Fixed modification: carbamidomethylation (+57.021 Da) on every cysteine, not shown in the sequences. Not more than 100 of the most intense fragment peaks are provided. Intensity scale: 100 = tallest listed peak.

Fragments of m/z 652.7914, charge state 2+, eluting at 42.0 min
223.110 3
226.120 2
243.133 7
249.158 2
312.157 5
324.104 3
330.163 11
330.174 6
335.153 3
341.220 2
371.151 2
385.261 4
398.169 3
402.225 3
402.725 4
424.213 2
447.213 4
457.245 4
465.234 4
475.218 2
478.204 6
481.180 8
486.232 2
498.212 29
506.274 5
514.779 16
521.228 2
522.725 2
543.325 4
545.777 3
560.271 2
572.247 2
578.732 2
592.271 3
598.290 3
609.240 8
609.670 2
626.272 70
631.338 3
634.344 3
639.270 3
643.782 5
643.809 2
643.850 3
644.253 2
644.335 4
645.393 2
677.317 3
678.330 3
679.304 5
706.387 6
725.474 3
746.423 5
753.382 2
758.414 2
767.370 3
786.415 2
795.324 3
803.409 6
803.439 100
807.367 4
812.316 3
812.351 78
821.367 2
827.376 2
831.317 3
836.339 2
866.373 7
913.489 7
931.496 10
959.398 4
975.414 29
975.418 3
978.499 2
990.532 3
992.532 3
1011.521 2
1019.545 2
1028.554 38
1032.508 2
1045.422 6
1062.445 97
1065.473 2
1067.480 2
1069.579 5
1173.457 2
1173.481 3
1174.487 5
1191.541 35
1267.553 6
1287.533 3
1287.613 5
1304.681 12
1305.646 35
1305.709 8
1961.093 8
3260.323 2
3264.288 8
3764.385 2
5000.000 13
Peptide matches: {"LESYWQYCR": "99%"}
Monoisotopic mass: 1303.5656 Da
Intensity explained: 42%
Bond coverage: 6 of 8
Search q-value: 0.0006
Fragment annotation: b2 (243.133) | b3-H2O (312.157) | YC internal (324.104) | b3 (330.163) | y2 (335.153) | y5-NH3++ (398.169) | b4-H2O (475.218) | y3 (498.212) | y7-H2O++ (522.725) | y4-NH3 (609.240) | y4 (626.272) | precursor-H2O++ (643.782) | b5 (679.304) | y5-NH3 (795.324) | b6 (807.367) | y5 (812.351) | y6 (975.414) | y7-NH3 (1045.422) | y7 (1062.445) | y8-H2O (1173.481)

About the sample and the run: The sample analysed here came from Adineta vaga. Sample details: material: whole animal soluble protein extract. Protease used: trypsin. Instrument for these spectra: timsTOF Pro.